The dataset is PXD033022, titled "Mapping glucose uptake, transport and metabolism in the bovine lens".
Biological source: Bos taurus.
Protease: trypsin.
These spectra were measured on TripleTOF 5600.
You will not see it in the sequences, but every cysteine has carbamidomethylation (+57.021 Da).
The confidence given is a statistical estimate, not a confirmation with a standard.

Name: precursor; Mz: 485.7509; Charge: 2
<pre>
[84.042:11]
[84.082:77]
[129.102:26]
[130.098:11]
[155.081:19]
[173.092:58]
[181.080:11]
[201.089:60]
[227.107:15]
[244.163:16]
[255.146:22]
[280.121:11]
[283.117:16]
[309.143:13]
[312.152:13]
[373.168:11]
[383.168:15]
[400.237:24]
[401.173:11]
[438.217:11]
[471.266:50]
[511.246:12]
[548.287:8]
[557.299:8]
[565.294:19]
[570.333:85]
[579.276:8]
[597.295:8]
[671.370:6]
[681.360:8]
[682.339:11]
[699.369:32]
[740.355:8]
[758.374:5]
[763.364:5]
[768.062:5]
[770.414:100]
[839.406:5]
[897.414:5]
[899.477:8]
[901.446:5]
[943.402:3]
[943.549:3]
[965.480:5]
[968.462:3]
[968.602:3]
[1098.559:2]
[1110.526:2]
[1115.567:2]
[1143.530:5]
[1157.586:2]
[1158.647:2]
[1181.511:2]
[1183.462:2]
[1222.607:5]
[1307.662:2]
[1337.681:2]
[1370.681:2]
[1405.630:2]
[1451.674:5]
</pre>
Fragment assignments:
y(4)+ 400.237
y(5)+ +A 471.266
y(6)+ +V 570.333
y(7)+ +E 699.369
y(8)+ +A 770.414
b(2)+ +AE 201.089
b(4)+ +AE 401.173
y(2)-NH3+ 255.146
y(7)-H2O+ 681.360
y(7)-NH3+ 682.339
a(2)+ 173.092
int. GP 155.081
Potential peptides:
  AEAEVAAGPR 0.99
PTMs: none
Formula: C40H67N13O15
Precursor mass error: -0.7 ppm
Source protein: Periaxin (PRX, E1BM58)
Residues: 220-229
Organism: Bos taurus